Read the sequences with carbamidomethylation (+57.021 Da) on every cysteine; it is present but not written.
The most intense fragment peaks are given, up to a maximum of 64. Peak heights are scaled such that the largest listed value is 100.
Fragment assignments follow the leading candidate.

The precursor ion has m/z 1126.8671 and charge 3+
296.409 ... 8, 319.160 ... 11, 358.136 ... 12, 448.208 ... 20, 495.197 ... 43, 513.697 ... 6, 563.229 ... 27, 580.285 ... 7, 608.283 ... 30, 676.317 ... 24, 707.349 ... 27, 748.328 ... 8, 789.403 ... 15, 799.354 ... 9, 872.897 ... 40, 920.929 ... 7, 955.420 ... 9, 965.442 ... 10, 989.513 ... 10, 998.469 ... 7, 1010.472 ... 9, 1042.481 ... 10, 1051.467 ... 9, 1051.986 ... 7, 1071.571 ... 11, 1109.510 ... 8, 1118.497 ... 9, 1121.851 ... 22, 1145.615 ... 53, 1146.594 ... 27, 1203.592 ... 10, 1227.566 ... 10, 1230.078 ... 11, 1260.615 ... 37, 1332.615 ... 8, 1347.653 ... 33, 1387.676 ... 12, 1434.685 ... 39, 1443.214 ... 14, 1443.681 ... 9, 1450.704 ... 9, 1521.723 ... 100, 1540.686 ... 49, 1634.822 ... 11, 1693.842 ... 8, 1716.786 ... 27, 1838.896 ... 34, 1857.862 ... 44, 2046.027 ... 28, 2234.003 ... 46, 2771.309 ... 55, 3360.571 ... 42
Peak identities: 319.160 = y3, 448.208 = y4, 563.229 = y5, 676.317 = y6, 789.403 = y7, 989.513 = y9, 1145.615 = y11, 1260.615 = y12, 1347.653 = y13, 1434.685 = y14, 1521.723 = y15, 1634.822 = y16, 1838.896 = y18, 2771.309 = y27, 358.136 = b3, 495.197 = b4, 608.283 = b5, 707.349 = b6, 1540.686 = b14, 799.354 = b15 2+, 872.897 = b16 2+, 1857.862 = b17, 2234.003 = b21, 1071.571 = y10-NH3, 920.929 = b17-NH3 2+, 1051.467 = b20-NH3 2+, 580.285 = a5
Possible peptides:
* NDQHIVSTHGHQADGFISSSN[+0.9840]GVSLLLDEGDK 0.90
Theoretical neutral mass: 3377.5760 Da; Mass error: +1.0 ppm; Matched intensity: 71%; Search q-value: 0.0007; From protein: Complement C1q-like protein 3 (LOC103910098, A0A8M3B7U7); Position in protein: 136-167

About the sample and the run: Sample organism: Danio rerio. Experimental condition: material: regenerating mandible tissue. The peptides come from proteins digested with trypsin. MS instrument: Q Exactive HF. Where isotope peaks gave a fragment's charge, it was converted to its singly charged m/z.